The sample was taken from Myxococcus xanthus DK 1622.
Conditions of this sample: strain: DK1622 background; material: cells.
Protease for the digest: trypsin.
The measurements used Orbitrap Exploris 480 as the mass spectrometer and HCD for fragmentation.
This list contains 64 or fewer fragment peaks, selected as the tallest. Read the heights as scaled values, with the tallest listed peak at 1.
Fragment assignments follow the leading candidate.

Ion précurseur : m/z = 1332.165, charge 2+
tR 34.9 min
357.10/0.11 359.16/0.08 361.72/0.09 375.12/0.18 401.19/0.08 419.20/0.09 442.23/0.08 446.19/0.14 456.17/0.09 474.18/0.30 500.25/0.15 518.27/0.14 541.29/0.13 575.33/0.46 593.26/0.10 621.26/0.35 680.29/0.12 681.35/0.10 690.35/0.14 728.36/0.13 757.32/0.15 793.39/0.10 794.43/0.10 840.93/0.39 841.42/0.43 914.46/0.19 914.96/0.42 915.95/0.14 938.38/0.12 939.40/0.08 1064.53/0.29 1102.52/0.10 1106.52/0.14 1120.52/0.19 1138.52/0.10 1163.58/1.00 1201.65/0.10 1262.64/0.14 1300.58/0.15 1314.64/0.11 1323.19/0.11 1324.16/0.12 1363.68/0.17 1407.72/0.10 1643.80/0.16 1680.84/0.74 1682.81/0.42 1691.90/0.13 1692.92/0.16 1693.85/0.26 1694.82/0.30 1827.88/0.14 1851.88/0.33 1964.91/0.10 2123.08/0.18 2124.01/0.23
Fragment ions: b4 = 442.23, b5 = 541.29, y6 = 680.29, b7-18 = 681.35, y7 = 793.39, b8-18 = 794.43, y10 = 1064.53, y13 = 1407.72, y18 = 1851.88, y19 = 1964.91
Candidate sequences:
1. EIAQVGTISANGDETIGTIIADAM[Oxidation]EK 90%
Mods: oxidation on M24 | Matched intensity: 13% | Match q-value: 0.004 | Neutral mass: 2662.315 Da | Stretches of unproven order: E1-Q4, G6-T7, S9-D13, E14-I16, G17-I19, A21-K26